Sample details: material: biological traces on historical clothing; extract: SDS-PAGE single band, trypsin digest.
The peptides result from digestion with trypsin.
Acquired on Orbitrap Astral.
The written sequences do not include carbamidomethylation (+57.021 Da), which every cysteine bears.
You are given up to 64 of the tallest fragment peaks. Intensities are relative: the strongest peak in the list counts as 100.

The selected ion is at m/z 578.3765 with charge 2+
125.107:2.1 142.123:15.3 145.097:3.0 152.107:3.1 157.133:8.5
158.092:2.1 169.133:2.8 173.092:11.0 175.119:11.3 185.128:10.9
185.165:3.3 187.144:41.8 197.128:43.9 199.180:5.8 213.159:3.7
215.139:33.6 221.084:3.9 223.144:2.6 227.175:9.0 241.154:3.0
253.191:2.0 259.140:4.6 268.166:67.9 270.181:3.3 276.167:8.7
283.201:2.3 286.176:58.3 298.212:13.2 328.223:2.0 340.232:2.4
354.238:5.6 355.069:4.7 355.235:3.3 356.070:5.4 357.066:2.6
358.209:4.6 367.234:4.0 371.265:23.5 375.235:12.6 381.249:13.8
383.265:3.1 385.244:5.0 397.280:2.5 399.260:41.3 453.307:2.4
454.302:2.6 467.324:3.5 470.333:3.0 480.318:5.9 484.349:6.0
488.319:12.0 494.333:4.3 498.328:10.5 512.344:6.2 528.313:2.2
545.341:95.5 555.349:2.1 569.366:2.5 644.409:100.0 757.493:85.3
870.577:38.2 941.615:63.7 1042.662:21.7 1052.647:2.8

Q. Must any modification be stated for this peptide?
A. The answer is no.

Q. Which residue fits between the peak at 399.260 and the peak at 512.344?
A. Gap: 113.084 | Match: leucine or isoleucine (L/I) | Residue mass: 113.084

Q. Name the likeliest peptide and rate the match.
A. ITALLVGIVTR (high)

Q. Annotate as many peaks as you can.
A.
ion	m/z
internal TA-CO	145.097
internal AL-CO	157.133
y1-NH3	158.092
internal TA	173.092
y1	175.119
internal AL	185.128
internal LV-CO	185.165
a2	187.144
b2-H2O	197.128
internal LL-CO	199.180
internal LV	213.159
b2	215.139
internal LL	227.175
y2-NH3	259.140
b3-H2O	268.166
internal LVG	270.181
y2	276.167
b3	286.176
internal ALL	298.212
y3-NH3	358.209
a4	371.265
y3	375.235
b4-H2O	381.249
internal LLVG	383.265
internal ALLV	397.280
b4	399.260
a5	484.349
y4	488.319
b5-H2O	494.333
b5	512.344
y5-NH3	528.313
y5	545.341
parent-H2O 2+	569.366
y6	644.409
y7	757.493
y8	870.577
y9	941.615
y10	1042.662

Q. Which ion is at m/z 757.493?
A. You are looking at y7 at m/z 757.493, which corresponds to the last 7 residues (LVGIVTR), charge 1+.

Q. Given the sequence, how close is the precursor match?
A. Theory gives m/z 578.3766; the error is then -0.2 ppm.

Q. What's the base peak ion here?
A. Ion y6 is the peak at m/z 644.409: the last 6 residues (VGIVTR), charge 1+.